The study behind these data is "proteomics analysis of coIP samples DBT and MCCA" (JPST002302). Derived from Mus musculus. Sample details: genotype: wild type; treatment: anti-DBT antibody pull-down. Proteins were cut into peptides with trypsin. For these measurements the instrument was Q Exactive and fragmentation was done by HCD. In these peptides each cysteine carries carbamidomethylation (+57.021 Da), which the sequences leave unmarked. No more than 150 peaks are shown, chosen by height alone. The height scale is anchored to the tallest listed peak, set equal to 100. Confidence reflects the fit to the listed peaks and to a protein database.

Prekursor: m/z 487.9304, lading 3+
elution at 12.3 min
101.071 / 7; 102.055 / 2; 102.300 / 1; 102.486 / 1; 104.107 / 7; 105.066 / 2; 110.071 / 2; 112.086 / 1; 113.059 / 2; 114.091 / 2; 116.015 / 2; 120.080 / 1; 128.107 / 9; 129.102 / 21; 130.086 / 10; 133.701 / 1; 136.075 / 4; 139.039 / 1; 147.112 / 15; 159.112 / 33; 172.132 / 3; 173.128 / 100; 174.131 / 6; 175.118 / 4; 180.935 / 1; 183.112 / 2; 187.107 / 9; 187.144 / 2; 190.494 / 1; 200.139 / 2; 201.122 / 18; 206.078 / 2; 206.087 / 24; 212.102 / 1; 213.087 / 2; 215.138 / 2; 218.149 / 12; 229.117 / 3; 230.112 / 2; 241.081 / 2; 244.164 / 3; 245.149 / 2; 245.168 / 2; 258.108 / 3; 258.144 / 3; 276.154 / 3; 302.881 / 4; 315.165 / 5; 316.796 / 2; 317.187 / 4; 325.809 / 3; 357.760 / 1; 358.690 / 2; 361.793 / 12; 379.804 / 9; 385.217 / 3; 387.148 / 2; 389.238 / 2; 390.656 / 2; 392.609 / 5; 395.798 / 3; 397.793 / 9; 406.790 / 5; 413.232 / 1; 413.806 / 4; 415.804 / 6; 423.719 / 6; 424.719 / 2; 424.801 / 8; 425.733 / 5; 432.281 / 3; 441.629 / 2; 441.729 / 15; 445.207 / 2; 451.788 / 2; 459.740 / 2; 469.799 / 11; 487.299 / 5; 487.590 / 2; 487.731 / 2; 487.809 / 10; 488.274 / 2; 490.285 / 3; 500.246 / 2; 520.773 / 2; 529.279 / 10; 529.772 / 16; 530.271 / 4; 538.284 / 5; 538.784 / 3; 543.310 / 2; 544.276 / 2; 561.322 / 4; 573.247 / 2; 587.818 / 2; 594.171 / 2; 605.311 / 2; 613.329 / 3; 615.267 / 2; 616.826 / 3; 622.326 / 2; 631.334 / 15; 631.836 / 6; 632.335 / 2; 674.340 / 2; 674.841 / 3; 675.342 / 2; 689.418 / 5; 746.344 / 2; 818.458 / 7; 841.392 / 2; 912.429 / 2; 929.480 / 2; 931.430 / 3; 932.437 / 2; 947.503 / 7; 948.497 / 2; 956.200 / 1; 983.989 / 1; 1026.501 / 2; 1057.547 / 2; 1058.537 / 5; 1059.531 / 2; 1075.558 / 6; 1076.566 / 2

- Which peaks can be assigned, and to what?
  147.112  y1 +K
218.149  y2 +A
432.281  y4 +TI
561.322  y5 +E
689.418  y6 +K
818.458  y7 +E
947.503  y8 +Q[Deamidated]
1075.558  y9 +Q
538.284  y9++
587.818  y10++ +V
631.334  y11++ +S
201.122  b2 +SI
129.102  y1-H2O
130.086  y1-NH3
200.139  y2-H2O
543.310  y5-H2O
1057.547  y9-H2O
1058.537  y9-NH3
529.279  y9-H2O++
529.772  y9-NH3++
622.326  y11-H2O++
183.112  b2-H2O
173.128  a2
159.112  internal-SV-CO
187.107  internal-SV
187.144  internal-TI-CO
215.138  internal-TI
230.112  internal-QQ[Deamidated]-CO
258.108  internal-QQ[Deamidated]
258.144  internal-EK
315.165  internal-SVQ
387.148  internal-QQ[Deamidated]E
101.071  immonium Q
102.055  immonium E
174.131  a2 isotope
530.271  y9-NH3++ isotope
538.784  y9++ isotope
631.836  y11++ isotope
632.335  y11++ 2nd isotope
1059.531  y9-NH3 isotope
1076.566  y9 isotope

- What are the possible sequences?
  SISVQQ[Deamidated]EKETIAK
Confidence in the match: confident, 98%
Alternatives: n/a

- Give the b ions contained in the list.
  b2.